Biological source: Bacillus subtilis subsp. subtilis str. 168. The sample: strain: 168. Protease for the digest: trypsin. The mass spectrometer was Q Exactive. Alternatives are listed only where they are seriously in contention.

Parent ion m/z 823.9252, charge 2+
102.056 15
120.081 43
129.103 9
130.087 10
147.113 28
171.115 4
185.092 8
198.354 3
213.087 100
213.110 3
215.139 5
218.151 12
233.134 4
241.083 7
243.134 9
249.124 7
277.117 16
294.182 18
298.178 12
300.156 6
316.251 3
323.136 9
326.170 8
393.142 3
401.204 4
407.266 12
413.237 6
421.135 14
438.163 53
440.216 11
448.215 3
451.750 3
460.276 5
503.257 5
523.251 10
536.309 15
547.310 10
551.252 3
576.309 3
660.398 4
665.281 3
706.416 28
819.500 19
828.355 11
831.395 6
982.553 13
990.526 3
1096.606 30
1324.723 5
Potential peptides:
* [Gln->pyro-Glu]-QNPDINYIGIELFK	very strong
Formula: C77H115N17O23
Bond coverage: 9 of 13
Protein: tRNA (guanine-N(7)-)-methyltransferase (trmB, O34522)
Taxon: Bacillus subtilis
Stretches of unproven order: Q1-P3, N6-Y7, G9-I10
Fragment matches: 147.113 = y1+; 294.182 = y2+; 407.266 = y3+; 536.309 = y4+; 706.416 = y6+; 819.500 = y7+; 1096.606 = y9+; 1324.723 = y11+; 323.136 = b3+; 438.163 = b4+; 551.252 = b5+; 828.355 = b7+; 129.103 = y1-H2O+; 130.087 = y1-NH3+; 421.135 = b4-NH3+; 523.251 = a5+; 171.115 = internal IG; 185.092 = internal PD-CO; 213.087 = internal PD; 215.139 = internal IE-CO; 243.134 = internal IE; 300.156 = internal GIE; 326.170 = internal PDI; 440.216 = internal NPDI; 102.056 = E immonium; 120.081 = F immonium